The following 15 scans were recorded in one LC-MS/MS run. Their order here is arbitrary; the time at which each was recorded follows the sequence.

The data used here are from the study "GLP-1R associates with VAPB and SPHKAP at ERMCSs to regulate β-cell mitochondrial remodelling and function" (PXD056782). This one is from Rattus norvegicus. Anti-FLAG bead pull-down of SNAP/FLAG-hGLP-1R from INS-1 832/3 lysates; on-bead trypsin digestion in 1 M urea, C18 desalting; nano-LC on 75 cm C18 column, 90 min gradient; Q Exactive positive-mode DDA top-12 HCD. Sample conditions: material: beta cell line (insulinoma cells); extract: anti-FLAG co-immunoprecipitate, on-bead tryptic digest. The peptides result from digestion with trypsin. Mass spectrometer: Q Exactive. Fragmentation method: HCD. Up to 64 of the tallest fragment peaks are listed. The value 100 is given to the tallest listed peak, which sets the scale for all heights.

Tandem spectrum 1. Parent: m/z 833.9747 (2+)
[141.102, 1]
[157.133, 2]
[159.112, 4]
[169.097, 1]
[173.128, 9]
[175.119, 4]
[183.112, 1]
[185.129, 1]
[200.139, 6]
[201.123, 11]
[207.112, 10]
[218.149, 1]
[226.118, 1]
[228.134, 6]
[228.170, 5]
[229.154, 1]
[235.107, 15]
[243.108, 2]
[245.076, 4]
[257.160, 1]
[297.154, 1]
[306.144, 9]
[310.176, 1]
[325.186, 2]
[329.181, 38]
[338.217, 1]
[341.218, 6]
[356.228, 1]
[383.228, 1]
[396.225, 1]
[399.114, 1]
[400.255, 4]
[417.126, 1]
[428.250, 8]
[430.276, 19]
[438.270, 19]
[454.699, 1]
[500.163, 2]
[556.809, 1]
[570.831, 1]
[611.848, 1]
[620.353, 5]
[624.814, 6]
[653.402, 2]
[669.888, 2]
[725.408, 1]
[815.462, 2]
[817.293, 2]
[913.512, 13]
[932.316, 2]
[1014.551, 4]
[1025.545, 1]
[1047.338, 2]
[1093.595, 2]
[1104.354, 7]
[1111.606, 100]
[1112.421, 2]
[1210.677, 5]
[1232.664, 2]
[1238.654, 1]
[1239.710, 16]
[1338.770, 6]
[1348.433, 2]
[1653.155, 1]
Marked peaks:
141.102 internal PA-CO
157.133 internal AL-CO
169.097 internal PA
173.128 a2+
175.119 y1+
183.112 b2-H2O+
185.129 internal AL
200.139 internal QV-CO
201.123 b2+
228.134 internal QV
228.170 internal VK
257.160 y2-NH3+
329.181 b3+
341.218 internal LQV
356.228 y3-NH3+
383.228 internal TPAL
400.255 a4+
428.250 b4+
430.276 y4+
611.848 y12-NH3++
620.353 y12++
653.402 b6+
669.888 y13++
725.408 y14-NH3++
913.512 y9+
1014.551 y10+
1093.595 y11-H2O+
1111.606 y11+
1239.710 y12+
1338.770 y13+
Match: SLQVKPTPALSDGVVR
Est. probability: 99%
Elution time: 60.1 minutes

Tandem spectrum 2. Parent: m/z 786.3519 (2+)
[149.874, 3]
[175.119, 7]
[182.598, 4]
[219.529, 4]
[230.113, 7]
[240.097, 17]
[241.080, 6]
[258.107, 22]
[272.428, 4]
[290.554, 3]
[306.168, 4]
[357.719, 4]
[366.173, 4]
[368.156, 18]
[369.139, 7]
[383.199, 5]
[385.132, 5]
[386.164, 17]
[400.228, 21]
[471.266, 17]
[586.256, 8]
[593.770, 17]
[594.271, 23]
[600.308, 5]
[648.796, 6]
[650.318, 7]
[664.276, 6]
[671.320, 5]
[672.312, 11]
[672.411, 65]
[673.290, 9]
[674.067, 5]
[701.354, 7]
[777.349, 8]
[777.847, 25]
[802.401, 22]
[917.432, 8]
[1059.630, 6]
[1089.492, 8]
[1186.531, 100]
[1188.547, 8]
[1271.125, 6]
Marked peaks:
175.119 y1+
230.113 a2+
240.097 b2-H2O+
241.080 b2-NH3+
258.107 b2+
368.156 b3-H2O+
369.139 b3-NH3+
383.199 y3-NH3+
385.132 internal PGDD
386.164 b3+
400.228 y3+
471.266 y4+
593.770 y11++
594.271 y11++ isotope
600.308 y5+
648.796 y12-H2O++
701.354 y6+
777.349 p-H2O++
802.401 y7+
917.432 y8+
1186.531 y11+
Match: QEQPGDDTTEAPQR
Est. probability: 99%
Elution time: 36.5 minutes

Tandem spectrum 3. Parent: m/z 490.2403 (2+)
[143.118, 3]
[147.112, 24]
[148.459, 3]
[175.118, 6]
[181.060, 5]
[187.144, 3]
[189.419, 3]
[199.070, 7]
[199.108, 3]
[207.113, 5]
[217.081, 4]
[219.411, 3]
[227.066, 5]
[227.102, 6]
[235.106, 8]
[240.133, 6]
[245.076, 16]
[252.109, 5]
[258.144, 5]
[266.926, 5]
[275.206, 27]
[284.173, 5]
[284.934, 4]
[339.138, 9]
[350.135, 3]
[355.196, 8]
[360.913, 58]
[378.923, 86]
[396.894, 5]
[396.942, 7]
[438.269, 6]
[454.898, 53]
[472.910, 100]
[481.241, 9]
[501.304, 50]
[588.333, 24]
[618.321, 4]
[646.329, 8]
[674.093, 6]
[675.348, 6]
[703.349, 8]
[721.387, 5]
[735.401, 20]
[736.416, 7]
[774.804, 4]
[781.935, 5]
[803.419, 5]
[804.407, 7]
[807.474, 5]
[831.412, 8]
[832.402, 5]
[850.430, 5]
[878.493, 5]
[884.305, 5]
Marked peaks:
147.112 y1+
217.081 a2+
227.066 b2-H2O+
245.076 b2+
275.206 y2+
350.135 internal DFS
355.196 internal PEK
501.304 y4+
588.333 y5+
735.401 y6+
850.430 y7+
Match: EDFSPEKK
Est. probability: 99%
Elution time: 34.9 minutes

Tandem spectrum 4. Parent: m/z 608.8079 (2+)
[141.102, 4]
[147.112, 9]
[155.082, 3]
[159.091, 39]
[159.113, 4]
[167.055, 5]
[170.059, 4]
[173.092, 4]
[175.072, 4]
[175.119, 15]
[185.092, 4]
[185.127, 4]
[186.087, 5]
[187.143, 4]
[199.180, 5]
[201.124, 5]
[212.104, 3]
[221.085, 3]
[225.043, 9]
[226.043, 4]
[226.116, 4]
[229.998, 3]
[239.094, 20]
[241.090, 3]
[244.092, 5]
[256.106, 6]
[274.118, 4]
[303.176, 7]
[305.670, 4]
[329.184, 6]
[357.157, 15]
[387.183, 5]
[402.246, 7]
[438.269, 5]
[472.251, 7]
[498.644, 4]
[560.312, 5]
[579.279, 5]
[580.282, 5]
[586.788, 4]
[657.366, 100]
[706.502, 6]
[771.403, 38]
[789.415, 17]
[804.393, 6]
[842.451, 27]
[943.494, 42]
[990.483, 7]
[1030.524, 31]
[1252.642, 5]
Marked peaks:
155.082 internal TA-H2O
159.091 immonium W
173.092 internal TA
175.119 y1+
185.092 internal PS
186.087 internal AN
212.104 internal NP
256.106 b2-H2O+
274.118 b2+
303.176 y3+
329.184 y7++
357.157 b3-H2O+
402.246 y4+
472.251 y10++
560.312 y6+
657.366 y7+
771.403 y8+
842.451 y9+
943.494 y10+
1030.524 y11+
Match: WSTANPSAVAGR
Est. probability: 99%
Elution time: 53.3 minutes

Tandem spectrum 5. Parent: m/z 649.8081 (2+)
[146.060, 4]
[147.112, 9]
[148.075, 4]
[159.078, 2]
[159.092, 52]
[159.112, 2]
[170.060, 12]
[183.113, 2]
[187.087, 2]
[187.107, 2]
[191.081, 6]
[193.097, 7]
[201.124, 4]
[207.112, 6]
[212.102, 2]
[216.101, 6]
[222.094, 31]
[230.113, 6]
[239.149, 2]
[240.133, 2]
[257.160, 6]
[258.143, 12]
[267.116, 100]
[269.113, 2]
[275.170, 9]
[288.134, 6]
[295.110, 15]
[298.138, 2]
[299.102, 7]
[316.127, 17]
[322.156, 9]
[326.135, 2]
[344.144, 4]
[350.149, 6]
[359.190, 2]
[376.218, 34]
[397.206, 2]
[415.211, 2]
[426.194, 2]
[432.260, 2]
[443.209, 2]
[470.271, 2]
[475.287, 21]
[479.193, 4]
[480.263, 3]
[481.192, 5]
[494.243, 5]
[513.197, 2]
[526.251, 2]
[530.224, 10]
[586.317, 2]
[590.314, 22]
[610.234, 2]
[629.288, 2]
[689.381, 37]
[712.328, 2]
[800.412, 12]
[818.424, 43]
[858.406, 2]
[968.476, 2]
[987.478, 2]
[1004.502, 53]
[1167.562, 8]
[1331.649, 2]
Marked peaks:
147.112 y1+
159.092 immonium W
183.113 internal VT-H2O
201.124 internal VT
212.102 internal TQ-H2O
230.113 internal TQ
257.160 y2-H2O+
258.143 y2-NH3+
267.116 a2+
275.170 y2+
288.134 internal WE-CO
295.110 b2+
316.127 internal WE
322.156 internal YW-CO
326.135 internal EVD-H2O
344.144 internal EVD
350.149 internal YW
359.190 y3-NH3+
376.218 y3+
443.209 internal EVDV
475.287 y4+
479.193 internal YWE
481.192 b3+
494.243 y8-NH3++
530.224 internal WEVD
590.314 y5+
610.234 b4+
689.381 y6+
800.412 y7-H2O+
818.424 y7+
987.478 y8-NH3+
1004.502 y8+
1167.562 y9+
Match: MYWEVDVTQK
Est. probability: 99%
Elution time: 78.8 minutes

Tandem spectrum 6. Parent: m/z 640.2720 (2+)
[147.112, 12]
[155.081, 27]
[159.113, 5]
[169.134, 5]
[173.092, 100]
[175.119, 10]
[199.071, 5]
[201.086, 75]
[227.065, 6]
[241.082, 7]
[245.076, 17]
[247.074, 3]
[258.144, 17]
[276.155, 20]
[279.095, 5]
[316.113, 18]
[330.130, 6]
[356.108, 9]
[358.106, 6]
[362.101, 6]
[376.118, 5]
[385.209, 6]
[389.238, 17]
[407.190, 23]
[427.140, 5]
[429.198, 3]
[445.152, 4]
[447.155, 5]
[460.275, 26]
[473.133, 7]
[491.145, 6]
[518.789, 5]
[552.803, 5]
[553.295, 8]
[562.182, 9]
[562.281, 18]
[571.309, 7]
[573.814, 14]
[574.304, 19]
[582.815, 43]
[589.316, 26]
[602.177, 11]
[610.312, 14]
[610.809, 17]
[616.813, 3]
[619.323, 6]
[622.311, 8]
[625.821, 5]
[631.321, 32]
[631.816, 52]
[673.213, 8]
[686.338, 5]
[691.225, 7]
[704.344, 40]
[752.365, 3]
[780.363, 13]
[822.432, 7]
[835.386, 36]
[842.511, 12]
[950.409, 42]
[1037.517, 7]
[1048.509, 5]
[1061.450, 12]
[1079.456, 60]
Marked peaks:
147.112 y1+
173.092 a2+
201.086 b2+
227.065 internal ED-H2O
245.076 internal ED
247.074 internal DM
258.144 y2-H2O+
276.155 y2+
316.113 internal DEA
330.130 b3+
358.106 internal EDM-H2O
362.101 internal DMD
376.118 internal EDM
389.238 y3+
427.140 b4-H2O+
429.198 internal DEAL
445.152 b4+
447.155 internal MDEA
460.275 y4+
491.145 internal EDMD
571.309 y5-H2O+
589.316 y5+
673.213 b6-H2O+
686.338 y6-H2O+
691.225 b6+
704.344 y6+
835.386 y7+
950.409 y8+
1061.450 y9-H2O+
1079.456 y9+
Match: AEEDMDEALEK
Est. probability: 99%
Elution time: 54.3 minutes

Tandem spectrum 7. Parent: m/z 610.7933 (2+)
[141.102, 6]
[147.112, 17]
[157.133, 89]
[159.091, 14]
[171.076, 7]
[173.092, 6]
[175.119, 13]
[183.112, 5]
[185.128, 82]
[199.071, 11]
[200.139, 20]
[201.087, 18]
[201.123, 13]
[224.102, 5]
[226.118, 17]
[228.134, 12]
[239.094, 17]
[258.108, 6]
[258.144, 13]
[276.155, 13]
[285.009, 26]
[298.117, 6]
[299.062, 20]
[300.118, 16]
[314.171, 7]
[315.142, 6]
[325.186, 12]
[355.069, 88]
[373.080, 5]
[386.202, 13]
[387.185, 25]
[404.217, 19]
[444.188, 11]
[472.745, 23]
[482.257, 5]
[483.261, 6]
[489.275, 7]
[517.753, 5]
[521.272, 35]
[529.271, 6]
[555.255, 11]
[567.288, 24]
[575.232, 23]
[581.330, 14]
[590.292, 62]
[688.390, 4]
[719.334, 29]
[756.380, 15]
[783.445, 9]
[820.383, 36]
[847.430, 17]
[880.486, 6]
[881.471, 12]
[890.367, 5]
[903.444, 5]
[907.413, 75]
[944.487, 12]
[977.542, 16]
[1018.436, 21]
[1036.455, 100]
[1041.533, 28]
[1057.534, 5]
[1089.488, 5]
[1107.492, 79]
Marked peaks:
147.112 y1+
157.133 a2+
159.091 immonium W
173.092 internal AE-CO
185.128 b2+
201.087 internal AE
258.108 internal QE
258.144 y2-H2O+
276.155 y2+
314.171 b3+
315.142 internal WQ
386.202 y3-H2O+
387.185 y3-NH3+
404.217 y3+
444.188 internal EWQ
590.292 y4+
719.334 y5+
820.383 y6+
907.413 y7+
1018.436 y8-H2O+
1036.455 y8+
1089.488 y9-H2O+
1107.492 y9+
Match: IAESTEWQEK
Est. probability: 99%
Elution time: 49.3 minutes

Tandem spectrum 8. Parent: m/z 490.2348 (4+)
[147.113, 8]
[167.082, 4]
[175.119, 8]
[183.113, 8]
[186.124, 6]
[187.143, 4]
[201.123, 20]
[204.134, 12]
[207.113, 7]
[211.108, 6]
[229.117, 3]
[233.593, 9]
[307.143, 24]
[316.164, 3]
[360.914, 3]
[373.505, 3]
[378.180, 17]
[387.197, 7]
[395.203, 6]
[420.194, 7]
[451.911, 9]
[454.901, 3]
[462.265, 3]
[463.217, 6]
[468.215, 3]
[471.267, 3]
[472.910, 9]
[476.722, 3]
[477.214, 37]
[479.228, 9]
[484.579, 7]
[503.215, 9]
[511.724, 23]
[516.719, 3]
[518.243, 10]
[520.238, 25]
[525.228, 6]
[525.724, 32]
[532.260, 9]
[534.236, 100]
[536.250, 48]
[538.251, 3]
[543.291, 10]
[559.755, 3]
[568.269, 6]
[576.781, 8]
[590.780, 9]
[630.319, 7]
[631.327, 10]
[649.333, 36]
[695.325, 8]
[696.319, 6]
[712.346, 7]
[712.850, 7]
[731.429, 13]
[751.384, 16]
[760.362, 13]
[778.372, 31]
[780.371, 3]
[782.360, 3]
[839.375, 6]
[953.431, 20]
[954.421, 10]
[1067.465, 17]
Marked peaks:
147.113 y1+
186.124 y2-H2O+
204.134 y2+
307.143 y3+
316.164 y7-H2O++
378.180 y4+
395.203 b4+
420.194 b8++
477.214 b9++
479.228 y5+
518.243 y6-H2O+
525.228 b10-H2O++
525.724 b10-NH3++
532.260 b5+
534.236 b10++
536.250 y6+
590.780 b11++
631.327 y7-H2O+
649.333 y7+
695.325 b6+
760.362 y8-H2O+
778.372 y8+
782.360 b7+
839.375 b8+
1067.465 b10+
Match: TGVHHYSGNNIELGTACGK
Est. probability: 99%
Elution time: 45.7 minutes

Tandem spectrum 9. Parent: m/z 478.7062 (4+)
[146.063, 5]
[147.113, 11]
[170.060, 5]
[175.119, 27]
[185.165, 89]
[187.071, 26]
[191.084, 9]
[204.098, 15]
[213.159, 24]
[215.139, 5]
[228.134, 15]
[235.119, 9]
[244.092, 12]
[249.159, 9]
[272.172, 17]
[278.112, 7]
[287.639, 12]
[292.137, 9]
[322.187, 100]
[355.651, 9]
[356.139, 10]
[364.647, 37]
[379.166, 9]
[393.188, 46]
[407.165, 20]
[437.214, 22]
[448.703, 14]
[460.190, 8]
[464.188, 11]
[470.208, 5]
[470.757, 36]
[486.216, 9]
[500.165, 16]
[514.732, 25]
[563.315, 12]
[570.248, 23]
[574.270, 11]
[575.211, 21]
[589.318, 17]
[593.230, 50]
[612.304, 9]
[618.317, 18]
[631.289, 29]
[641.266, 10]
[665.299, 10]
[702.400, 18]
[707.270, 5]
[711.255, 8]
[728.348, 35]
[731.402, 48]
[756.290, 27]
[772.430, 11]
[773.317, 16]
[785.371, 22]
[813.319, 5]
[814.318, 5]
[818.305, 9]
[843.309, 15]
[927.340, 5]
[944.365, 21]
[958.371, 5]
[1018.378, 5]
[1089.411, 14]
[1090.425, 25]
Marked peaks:
175.119 y1+
187.071 internal AD
235.119 internal PH
244.092 internal GGE
287.639 y4++
292.137 internal GPH
322.187 y2+
393.188 y7++
407.165 b4+
437.214 y3+
448.703 y8-H2O++
460.190 b5-H2O+
486.216 y9++
514.732 y10++
570.248 y11-NH3++
574.270 y4+
575.211 b6-H2O+
593.230 b6+
631.289 y5+
641.266 b13++
728.348 y6+
756.290 b7+
785.371 y7+
Match: DGPHADYQGGEGPGHDFR
Est. probability: 99%
Elution time: 45.0 minutes

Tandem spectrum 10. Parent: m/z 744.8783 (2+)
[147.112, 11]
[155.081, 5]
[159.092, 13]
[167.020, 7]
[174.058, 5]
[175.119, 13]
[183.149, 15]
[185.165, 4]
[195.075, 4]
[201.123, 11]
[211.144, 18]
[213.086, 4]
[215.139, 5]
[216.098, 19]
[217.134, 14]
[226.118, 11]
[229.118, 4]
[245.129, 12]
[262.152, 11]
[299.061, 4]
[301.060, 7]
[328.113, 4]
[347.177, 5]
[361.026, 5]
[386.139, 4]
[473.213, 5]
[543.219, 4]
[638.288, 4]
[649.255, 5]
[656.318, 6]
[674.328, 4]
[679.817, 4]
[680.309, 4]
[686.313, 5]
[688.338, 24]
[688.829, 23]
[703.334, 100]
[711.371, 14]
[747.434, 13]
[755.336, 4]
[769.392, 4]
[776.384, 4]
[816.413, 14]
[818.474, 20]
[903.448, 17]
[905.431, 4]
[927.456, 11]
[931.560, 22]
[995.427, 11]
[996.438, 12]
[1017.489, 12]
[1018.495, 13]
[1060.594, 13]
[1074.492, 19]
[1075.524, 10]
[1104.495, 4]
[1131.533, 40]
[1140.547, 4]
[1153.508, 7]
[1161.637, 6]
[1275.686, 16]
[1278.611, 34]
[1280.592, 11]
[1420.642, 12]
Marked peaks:
155.081 internal PG
175.119 y1+
183.149 a2+
201.123 internal SL
211.144 b2+
216.098 internal GAS
226.118 internal PGA
245.129 y2-NH3+
262.152 y2+
473.213 internal PFGGN
679.817 y14-NH3++
686.313 y7-NH3+
688.338 y14++
703.334 y7+
769.392 b8-NH3+
816.413 y8+
903.448 y9+
1017.489 y10+
1018.495 y10+ isotope
1131.533 y12+
1278.611 y13+
Match: LPFGGNSLPGASESR
Est. probability: 99%
Elution time: 72.2 minutes

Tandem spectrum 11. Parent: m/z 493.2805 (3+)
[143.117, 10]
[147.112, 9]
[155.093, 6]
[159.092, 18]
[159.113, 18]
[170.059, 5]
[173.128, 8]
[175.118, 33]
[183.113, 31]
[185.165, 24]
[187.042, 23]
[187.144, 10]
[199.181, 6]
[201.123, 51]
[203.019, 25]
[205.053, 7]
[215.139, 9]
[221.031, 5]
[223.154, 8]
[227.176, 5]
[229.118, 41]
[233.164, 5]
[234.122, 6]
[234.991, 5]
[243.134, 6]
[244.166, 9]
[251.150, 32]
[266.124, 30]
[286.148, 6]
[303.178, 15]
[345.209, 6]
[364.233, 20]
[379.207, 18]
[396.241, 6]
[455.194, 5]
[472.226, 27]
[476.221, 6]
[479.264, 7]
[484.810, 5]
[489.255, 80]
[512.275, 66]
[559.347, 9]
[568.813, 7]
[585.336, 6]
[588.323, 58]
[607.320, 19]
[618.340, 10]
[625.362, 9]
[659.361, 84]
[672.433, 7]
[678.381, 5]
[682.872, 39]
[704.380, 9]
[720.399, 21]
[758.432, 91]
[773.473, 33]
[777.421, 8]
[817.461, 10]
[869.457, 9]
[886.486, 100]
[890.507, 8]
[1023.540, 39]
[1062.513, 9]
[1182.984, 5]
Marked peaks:
159.092 immonium W
175.118 y1+
199.181 internal IL-CO
201.123 a2+
223.154 internal LH-CO
227.176 internal IL
229.118 b2+
251.150 internal LH
266.124 internal HQ
286.148 y2-NH3+
303.178 y2+
364.233 internal ILH
379.207 internal LHQ
472.226 y3-NH3+
489.255 y3+
512.275 y8++
568.813 y9++
588.323 y4+
625.362 y10++
659.361 y5+
682.872 y11++
720.399 b6+
758.432 y6+
869.457 y7-NH3+
886.486 y7+
890.507 b8+
1023.540 y8+
Match: LDILHQVAVWQR
Est. probability: 99%
Elution time: 87.6 minutes

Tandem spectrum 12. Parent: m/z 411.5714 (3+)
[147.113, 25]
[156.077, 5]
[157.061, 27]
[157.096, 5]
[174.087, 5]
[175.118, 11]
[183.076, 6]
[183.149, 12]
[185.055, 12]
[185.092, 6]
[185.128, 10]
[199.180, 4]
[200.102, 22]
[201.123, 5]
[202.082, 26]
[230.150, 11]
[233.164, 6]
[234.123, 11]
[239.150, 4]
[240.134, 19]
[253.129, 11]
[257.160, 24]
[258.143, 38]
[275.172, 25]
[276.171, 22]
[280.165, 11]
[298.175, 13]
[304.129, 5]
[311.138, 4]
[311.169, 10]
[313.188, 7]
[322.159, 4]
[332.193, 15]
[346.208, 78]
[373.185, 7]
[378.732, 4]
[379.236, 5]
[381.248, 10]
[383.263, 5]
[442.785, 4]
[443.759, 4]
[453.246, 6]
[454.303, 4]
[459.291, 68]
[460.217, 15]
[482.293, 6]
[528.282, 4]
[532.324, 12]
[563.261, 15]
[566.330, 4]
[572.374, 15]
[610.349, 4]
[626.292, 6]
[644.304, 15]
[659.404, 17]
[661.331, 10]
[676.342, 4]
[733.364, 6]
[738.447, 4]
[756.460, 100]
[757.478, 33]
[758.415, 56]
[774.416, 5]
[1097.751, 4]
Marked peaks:
147.113 y1+
157.096 internal PS-CO
174.087 a2+
185.055 b2-NH3+
185.092 internal PS
185.128 internal LA
200.102 internal AQ
201.123 internal SL
202.082 b2+
230.150 y4++
257.160 y2-H2O+
258.143 y2-NH3+
275.172 y2+
276.171 internal FK
280.165 internal PSL-H2O
298.175 internal PSL
313.188 internal KPS
322.159 b6-H2O++
346.208 y3+
378.732 y7++
442.785 y8++
459.291 y4+
460.217 b4-NH3+
482.293 internal PSLLA
572.374 y5+
644.304 b6-NH3+
659.404 y6+
661.331 b6+
738.447 y7-H2O+
756.460 y7+
774.416 b7+
Match: SNFKPSLLAQK
Est. probability: 99%
Elution time: 52.1 minutes

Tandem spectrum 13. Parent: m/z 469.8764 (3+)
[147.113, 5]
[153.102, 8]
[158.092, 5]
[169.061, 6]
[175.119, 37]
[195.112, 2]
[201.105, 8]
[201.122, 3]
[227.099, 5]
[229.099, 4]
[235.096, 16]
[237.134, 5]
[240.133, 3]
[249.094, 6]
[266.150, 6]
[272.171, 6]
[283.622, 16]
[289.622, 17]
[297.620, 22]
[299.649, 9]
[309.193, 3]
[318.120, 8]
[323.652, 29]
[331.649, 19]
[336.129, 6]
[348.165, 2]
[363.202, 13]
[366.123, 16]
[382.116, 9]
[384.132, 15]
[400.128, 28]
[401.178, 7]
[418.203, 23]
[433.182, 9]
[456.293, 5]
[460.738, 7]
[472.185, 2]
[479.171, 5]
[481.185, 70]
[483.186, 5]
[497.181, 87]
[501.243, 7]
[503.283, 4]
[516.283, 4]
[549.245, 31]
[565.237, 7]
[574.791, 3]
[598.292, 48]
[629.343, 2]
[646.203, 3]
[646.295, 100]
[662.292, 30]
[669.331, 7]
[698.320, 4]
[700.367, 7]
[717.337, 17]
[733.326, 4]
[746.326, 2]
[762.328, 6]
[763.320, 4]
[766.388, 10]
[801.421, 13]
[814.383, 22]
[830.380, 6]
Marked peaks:
158.092 y1-NH3+
175.119 y1+
195.112 internal PP
201.105 internal PM-CO
229.099 internal PM
249.094 b4++
266.150 internal PPA
297.620 b5++
323.652 y5++
336.129 b3-CH4SO+
363.202 internal PPPA
382.116 b3-H2O+
400.128 b3+
401.178 y3-NH3+
418.203 y3+
433.182 b4-CH4SO+
472.185 internal PMQD
479.171 b4-H2O+
497.181 b4+
549.245 y4+
646.295 y5+
698.320 b7-CH4SO+
717.337 y6+
762.328 b7+
814.383 y7+
Match: HM[Oxidation]DPPPAPMQDR
Est. probability: 98%
Elution time: 45.9 minutes

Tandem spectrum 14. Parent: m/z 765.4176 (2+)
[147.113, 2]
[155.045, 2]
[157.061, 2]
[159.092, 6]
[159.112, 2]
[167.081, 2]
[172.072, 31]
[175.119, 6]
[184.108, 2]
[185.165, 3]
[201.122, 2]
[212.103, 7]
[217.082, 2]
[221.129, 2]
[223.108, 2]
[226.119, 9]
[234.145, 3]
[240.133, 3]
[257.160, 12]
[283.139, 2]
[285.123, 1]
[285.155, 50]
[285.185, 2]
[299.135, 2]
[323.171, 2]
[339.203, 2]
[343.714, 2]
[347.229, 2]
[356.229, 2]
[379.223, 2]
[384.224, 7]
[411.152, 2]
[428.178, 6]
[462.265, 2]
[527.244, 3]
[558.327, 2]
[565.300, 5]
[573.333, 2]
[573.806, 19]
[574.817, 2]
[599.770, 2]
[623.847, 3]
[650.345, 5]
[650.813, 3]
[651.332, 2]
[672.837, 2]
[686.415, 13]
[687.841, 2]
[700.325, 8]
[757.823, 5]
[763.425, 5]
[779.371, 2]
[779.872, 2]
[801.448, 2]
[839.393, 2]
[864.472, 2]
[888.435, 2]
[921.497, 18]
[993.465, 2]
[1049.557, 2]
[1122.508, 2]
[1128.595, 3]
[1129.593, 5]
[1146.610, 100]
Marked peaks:
155.045 b2-NH3+
172.072 b2+
175.119 y1+
201.122 internal SL
226.119 internal PQ
257.160 a3+
283.139 internal PQG
285.155 b3+
356.229 a4+
384.224 b4+
462.265 y4+
565.300 y11-NH3++
573.806 y11++
650.345 y6+
763.425 y7+
864.472 y8+
921.497 y9+
1049.557 y10+
1128.595 y11-H2O+
1146.610 y11+
Match: GNLVPQGTLTSSSLR
Est. probability: 99%
Elution time: 68.6 minutes

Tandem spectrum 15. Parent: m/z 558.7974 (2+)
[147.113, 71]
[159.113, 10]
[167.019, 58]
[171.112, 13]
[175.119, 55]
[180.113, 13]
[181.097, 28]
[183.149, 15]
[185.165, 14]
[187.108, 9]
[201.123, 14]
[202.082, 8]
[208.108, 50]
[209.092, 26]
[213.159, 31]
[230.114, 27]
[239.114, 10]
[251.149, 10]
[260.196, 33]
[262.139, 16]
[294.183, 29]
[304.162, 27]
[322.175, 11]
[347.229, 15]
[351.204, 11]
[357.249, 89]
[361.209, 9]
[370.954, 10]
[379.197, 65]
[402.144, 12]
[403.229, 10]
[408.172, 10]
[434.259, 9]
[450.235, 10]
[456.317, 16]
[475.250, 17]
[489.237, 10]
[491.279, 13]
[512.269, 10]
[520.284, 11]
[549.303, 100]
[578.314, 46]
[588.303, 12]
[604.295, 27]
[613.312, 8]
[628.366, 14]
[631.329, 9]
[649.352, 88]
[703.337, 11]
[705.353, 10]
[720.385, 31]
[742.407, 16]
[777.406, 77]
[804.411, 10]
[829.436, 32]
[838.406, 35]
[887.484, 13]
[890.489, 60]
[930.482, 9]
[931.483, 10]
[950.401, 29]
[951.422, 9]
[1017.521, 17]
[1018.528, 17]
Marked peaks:
147.113 y1+
159.113 a2+
187.108 b2+
260.196 y2+
357.249 y3+
456.317 y4+
628.366 y6+
742.407 y7+
829.436 y8+
930.482 y9+
931.483 y9+ isotope
1017.521 y10+
1018.528 y10+ isotope
Match: VSTSNGDVPLK
Est. probability: 99%
Elution time: 45.8 minutes